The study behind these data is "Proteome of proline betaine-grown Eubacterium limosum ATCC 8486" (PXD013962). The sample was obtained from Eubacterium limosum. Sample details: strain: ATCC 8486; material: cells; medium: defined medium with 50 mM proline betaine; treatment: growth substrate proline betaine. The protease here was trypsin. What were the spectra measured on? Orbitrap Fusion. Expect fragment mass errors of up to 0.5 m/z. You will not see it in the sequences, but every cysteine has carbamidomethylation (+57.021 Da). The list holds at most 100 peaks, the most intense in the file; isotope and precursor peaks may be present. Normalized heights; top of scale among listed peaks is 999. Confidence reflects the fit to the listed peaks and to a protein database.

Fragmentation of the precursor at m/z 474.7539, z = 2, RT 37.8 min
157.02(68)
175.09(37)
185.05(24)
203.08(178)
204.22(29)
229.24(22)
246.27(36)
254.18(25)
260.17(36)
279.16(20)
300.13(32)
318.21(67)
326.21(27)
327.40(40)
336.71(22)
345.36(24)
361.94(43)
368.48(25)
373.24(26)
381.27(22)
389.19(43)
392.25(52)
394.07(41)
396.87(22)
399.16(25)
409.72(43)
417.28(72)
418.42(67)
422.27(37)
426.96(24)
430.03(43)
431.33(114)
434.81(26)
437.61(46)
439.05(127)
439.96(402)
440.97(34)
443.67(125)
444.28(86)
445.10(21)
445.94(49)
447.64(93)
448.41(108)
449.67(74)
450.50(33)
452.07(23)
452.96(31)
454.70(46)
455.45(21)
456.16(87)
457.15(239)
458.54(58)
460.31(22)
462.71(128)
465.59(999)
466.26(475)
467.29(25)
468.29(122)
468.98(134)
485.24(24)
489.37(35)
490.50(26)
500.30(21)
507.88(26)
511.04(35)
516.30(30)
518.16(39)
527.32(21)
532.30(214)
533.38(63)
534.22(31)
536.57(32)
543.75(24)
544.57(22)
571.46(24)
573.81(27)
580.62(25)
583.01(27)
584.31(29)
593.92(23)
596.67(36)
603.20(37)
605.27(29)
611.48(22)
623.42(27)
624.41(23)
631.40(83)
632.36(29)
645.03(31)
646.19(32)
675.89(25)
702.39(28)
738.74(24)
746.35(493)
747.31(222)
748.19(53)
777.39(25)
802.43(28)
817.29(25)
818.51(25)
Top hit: TTDVTGNIK (0.99)
Mods: none; Elemental formula: C39H69N11O16; Calculated mass: 947.4924 Da; Mass error: +0.9 ppm; Cleavages seen: 6 of 8; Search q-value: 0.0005; Observed mass: 947.493 Da
Assignments: 465.59 is parent-H2O(2+), 746.35 is y7, 747.31 is y7 isotope, 532.30 is y5, 203.08 is b2, 431.33 is y4, 631.40 is y6, 417.28 is b4, 318.21 is b3, 533.38 is y5 isotope, 175.09 is a2, 260.17 is y2, 300.13 is b3-H2O, 632.36 is y6 isotope, 802.43 is b8, 399.16 is b4-H2O, 500.30 is b5-H2O